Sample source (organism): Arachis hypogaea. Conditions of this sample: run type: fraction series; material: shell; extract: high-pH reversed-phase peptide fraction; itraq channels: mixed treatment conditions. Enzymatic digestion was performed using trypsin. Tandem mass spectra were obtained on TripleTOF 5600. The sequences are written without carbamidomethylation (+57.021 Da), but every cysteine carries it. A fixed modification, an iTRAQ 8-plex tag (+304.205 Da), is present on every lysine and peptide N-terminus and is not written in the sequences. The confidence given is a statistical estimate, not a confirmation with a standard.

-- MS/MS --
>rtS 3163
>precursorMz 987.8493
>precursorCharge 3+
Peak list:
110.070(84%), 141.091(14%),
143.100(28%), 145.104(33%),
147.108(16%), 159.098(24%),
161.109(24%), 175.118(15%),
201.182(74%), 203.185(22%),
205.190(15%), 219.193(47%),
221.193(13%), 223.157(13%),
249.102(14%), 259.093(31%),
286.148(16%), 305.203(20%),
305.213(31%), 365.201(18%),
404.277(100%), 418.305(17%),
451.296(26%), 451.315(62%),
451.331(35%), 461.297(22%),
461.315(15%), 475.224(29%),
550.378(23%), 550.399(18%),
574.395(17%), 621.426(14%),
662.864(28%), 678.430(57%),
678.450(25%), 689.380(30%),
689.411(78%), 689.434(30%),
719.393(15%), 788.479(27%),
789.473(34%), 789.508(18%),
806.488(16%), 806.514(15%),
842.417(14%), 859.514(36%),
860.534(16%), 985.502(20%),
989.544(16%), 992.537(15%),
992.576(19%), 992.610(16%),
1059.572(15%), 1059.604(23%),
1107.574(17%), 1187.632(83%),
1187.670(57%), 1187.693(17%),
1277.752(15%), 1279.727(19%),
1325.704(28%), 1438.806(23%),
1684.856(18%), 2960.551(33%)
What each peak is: 451.315: y1 +K; 550.378: y2 +V; 621.426: y3 +A; 678.450: y4 +G; 806.514: y5 +Q; 992.576: y6 +W; 404.277: b1 +V; 461.297: b2 +G; 574.395: b3 +L; 689.411: b4 +D; 788.479: b5 +V; 859.514: b6 +A; 1059.604: b8 +EA; 1187.670: b9 +Q; 662.864: b10^2 +H; 719.393: b11^2 +L; 789.473: y5-NH3; 2960.551: precursor; 110.070: imm. H; 305.213: intact tag
Best match: VGLDVAEAQHLMDGLDWQGAVK via the M+1 peak (confidence 0.35); else VGLDVAEAQ(+0.98)HLMDGLDWQGAVK (confidence 0.10)
Neutral mass: 2960.526 Da (M+1 peak)